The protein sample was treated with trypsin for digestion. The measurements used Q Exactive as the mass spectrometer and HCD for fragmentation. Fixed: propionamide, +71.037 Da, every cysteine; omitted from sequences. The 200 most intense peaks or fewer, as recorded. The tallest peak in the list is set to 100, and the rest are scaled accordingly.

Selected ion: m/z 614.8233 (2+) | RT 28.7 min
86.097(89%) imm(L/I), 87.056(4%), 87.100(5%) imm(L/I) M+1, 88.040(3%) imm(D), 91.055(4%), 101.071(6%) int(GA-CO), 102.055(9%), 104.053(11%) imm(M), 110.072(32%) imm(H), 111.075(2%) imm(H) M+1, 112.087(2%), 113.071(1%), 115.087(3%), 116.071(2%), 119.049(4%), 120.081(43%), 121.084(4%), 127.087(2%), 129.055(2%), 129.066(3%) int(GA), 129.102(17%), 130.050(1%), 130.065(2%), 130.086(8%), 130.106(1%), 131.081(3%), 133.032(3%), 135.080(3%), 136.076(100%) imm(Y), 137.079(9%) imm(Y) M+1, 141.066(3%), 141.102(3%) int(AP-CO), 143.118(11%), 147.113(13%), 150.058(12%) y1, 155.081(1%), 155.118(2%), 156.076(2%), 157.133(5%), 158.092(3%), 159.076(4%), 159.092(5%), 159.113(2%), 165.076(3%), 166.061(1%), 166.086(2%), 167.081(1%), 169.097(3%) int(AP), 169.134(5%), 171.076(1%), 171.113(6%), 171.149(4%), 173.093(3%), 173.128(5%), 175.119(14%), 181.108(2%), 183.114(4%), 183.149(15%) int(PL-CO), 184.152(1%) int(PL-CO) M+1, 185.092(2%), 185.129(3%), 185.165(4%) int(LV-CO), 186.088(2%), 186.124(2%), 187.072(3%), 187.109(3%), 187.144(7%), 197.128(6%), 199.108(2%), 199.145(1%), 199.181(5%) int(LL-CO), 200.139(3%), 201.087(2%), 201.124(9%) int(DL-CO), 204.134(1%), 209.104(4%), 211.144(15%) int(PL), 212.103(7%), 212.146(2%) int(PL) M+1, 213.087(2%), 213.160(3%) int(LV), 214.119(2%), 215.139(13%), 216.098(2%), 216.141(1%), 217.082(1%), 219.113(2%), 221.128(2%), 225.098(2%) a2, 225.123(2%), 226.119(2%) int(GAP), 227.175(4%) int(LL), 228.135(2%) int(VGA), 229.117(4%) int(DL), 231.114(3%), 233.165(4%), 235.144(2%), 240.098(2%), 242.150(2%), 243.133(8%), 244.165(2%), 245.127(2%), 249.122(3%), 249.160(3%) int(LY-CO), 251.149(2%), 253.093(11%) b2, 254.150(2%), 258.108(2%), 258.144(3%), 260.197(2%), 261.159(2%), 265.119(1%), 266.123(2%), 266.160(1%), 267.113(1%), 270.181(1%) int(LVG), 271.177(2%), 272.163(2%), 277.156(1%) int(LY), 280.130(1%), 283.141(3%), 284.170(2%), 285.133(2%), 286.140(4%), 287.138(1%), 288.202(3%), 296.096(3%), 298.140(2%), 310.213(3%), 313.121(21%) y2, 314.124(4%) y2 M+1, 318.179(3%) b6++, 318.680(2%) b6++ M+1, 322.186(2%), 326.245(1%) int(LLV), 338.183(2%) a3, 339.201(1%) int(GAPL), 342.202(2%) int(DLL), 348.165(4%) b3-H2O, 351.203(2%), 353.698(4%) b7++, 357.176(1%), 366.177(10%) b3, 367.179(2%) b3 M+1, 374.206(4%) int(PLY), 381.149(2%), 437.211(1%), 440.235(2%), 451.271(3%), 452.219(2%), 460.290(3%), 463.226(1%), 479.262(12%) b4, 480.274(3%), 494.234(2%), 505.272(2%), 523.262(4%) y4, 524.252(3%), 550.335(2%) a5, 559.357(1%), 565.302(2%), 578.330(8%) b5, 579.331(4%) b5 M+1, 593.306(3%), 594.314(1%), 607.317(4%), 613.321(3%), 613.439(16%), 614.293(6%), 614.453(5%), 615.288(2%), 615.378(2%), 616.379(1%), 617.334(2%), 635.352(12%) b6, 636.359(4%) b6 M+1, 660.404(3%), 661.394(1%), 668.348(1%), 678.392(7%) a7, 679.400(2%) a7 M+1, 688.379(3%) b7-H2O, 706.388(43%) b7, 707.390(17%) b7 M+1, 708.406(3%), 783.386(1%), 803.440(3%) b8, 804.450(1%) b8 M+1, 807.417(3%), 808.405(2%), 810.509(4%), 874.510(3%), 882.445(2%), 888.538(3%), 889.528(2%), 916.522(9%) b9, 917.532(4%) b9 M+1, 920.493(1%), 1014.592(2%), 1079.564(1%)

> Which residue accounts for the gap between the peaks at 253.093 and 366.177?
The peaks are 113.084 apart, matching leucine or isoleucine (L/I) with residue mass 113.084.

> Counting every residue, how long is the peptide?
Number of residues: 11.

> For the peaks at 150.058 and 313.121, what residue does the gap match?
The step is 163.063; tyrosine (Y) has residue mass 163.063 and matches it.

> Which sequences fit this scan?
HDLLVGAPLYM
Match confidence: very strong

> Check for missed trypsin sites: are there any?
Count: 0.

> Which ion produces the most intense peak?
m/z 136.076 represents imm(Y), namely the immonium ion of tyrosine.